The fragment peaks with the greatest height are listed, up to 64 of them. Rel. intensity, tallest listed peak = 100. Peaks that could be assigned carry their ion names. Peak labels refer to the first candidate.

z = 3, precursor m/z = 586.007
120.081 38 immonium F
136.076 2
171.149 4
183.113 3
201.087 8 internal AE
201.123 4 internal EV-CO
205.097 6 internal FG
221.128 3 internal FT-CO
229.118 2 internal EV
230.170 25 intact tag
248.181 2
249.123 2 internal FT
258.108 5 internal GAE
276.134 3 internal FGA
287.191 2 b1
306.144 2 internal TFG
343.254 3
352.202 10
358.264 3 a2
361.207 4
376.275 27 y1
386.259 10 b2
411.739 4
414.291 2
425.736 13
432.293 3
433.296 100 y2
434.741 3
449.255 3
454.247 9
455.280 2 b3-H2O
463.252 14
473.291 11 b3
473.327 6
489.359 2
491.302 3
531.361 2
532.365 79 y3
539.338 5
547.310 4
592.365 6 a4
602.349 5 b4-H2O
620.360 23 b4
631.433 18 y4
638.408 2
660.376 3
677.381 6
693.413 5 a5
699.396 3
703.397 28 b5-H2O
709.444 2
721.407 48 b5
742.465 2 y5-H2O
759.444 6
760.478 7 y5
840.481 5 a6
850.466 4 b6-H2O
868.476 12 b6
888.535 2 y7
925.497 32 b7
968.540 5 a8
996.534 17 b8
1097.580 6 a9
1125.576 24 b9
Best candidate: (tmt)-GVSFTFGAEVVGK(tmt), confident
Modifications: a TMT 6/10/11-plex tag on the N-terminus and a TMT 6/10/11-plex tag on K13; Calculated monoisotopic mass: 1754.9973 Da; Matched intensity: 82%; Cleavages seen: 12 of 12; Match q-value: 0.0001; Observed mass: 1754.999 Da; Residues the ladder does not order: none

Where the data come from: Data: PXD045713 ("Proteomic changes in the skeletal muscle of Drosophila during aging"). Species of origin: Drosophila melanogaster. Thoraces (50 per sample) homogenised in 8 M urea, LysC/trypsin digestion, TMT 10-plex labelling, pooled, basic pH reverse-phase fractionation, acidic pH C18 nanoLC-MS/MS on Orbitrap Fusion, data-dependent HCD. Experimental condition: run type: fraction series; strain: w1118; material: thorax (skeletal muscle), male; mixed conditions: age 1 week and 8 weeks; fraction: 6. The proteins were cleaved with trypsin. Mass spectrometer Orbitrap Fusion, fragmentation HCD.